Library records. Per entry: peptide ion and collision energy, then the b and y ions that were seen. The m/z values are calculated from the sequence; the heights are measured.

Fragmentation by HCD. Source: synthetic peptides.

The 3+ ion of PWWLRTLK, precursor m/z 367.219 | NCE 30
147.113 92 y1+
260.197 22 y2+
284.139 46 b2+
361.245 13 y3+
370.206 23 b5++
408.758 32 y6++
501.798 21 y7++
517.346 37 y4+
630.430 100 y5+
816.509 94 y6+

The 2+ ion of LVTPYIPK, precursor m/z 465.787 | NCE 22
147.113 1 y1+
213.160 46 b2+
244.166 10 y2+
309.186 3 y5++
314.207 13 b3+
357.250 1 y3+
359.710 25 y6++
409.245 1 y7++
520.313 2 y4+
574.324 1 b5+
617.366 31 y5+
687.408 2 b6+
718.413 100 y6+
784.460 1 b7+
817.482 7 y7+

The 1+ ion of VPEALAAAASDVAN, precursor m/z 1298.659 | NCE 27
197.128 3 b2+
204.098 1 y2+
326.171 4 b3+
397.208 14 b4+
418.193 1 y4+
505.225 4 y5+
510.292 28 b5+
576.262 5 y6+
581.329 59 b6+
647.299 10 y7+
652.366 83 b7+
718.337 13 y8+
723.404 99 b8+
789.374 8 y9+
794.441 75 b9+
881.473 11 b10+
902.458 4 y10+
973.495 2 y11+
996.500 100 b11+
1095.568 62 b12+
1166.605 29 b13+
1199.590 6 y13+

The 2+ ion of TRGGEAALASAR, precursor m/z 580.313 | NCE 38
175.119 62 y1+
246.156 8 y2+
258.156 14 b2+
315.178 4 b3+
322.162 5 b7++
333.188 8 y3+
378.704 8 b8++
404.225 14 y4+
414.222 3 b9++
457.738 3 b10++
501.242 12 b5+
517.309 14 y5+
529.789 14 y11++
572.279 10 b6+
588.346 21 y6+
643.316 41 b7+
659.383 37 y7+
756.400 26 b8+
788.426 6 y8+
827.437 25 b9+
845.448 16 y9+
902.469 100 y10+
914.469 15 b10+
985.506 11 b11+

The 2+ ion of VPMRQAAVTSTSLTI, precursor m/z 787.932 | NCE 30
233.150 85 y2+
477.763 32 b9++
484.270 19 b4+
683.366 17 b6+
722.385 25 b14++
722.393 25 y7+
754.403 50 b7+
853.471 100 b8+
954.519 35 b9+
1041.551 16 b10+
1142.599 21 b11+
1229.631 45 b12+
1342.715 53 b13+

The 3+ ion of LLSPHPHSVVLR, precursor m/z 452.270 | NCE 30
175.119 9 y1+
227.175 17 b2+
288.203 2 y2+
314.207 2 b3+
355.719 8 y6++
387.271 4 y3+
404.245 25 y7++
435.235 3 b8++
472.775 38 y8++
486.340 3 y4+
521.301 17 y9++
564.817 28 y10++
573.372 17 y5+
621.359 13 y11++
710.431 21 y6+
807.484 100 y7+
944.542 8 y8+
1041.595 1 y9+

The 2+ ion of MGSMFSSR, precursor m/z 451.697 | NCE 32
175.119 10 y1+
189.069 19 b2+
248.629 1 y4++
262.151 4 y2+
276.101 18 b3+
314.150 2 y5++
349.183 21 y3+
496.251 52 y4+
627.292 23 y5+
714.324 38 y6+
771.345 100 y7+

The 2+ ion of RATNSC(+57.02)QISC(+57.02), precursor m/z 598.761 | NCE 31
179.048 73 y1+
228.146 2 b2+
265.638 4 b5++
266.081 100 y2+
329.193 3 b3+
345.653 4 b6++
379.165 5 y3+
409.682 7 b7++
443.236 7 b4+
466.224 5 b8++
507.223 1 y4+
509.740 7 b9++
530.268 11 b5+
690.299 14 b6+
818.357 58 b7+
931.441 65 b8+
1018.473 28 b9+

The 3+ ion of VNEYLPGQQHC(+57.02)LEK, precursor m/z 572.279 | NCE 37
147.113 15 y1+
214.119 30 b2+
275.139 1 y4++
276.155 9 y2+
343.161 11 b3+
343.668 1 y5++
389.239 5 y3+
407.697 1 y6++
471.727 2 y7++
500.237 15 y8++
506.225 1 b4+
548.764 100 y9++
549.270 68 y4+
605.306 8 y10++
619.309 1 b5+
686.329 18 y5+
686.838 1 y11++
814.388 6 y6+
942.446 3 y7+
999.468 13 y8+
1096.520 39 y9+
1209.604 2 y10+
1372.668 1 y11+

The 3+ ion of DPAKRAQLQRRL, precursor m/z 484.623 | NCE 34
132.102 28 y1+
213.087 53 b2+
288.203 25 y2+
442.775 100 y7++
584.873 41 y9++
620.391 65 y10++

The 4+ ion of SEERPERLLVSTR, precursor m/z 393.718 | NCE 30
175.119 15 y1+
182.103 1 y3++
217.082 5 b2+
231.637 1 y4++
251.616 1 b4++
276.167 3 y2+
357.549 2 y9+++
363.199 17 y3+
409.582 19 y10+++
422.772 4 y7++
442.715 3 b7++
452.597 100 y11+++
462.267 11 y4+
487.293 1 y8++
495.611 65 y12+++
499.257 3 b8++
535.819 21 y9++
555.799 4 b9++
575.351 5 y5+
605.333 2 b10++
688.435 4 y6+

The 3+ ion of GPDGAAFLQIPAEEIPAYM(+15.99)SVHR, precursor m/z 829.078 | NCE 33
155.081 3 b2+
175.119 14 y1+
270.108 9 b3+
312.178 5 y2+
327.130 1 b4+
398.167 5 b5+
404.692 4 y6++
411.246 1 y3+
440.211 3 y7++
469.204 5 b6+
488.737 55 y8++
498.278 8 y4+
545.279 3 y9++
616.273 3 b7+
645.314 6 y5+
729.357 20 b8+
758.367 5 y13++
808.377 9 y6+
857.415 13 b9+
879.414 10 y7+
970.499 27 b10+
976.467 100 y8+
1089.551 7 y9+
1138.589 3 b12+
1218.594 6 y10+
1267.632 3 b13+
1347.636 4 y11+
1396.674 7 b14+
1418.673 2 y12+
1515.726 9 y13+

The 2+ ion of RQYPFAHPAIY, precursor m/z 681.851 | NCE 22
182.081 4 y1+
285.167 1 b2+
295.165 5 y2+
366.202 1 y3+
448.230 2 b3+
450.727 14 b7++
463.255 36 y4+
499.254 5 b8++
534.772 60 b9++
591.314 100 b10++
600.314 6 y5+
671.351 1 y6+
692.352 2 b5+
763.389 10 b6+
900.448 55 b7+
915.472 2 y8+
1068.537 1 b9+
1078.536 1 y9+
1206.594 1 y10+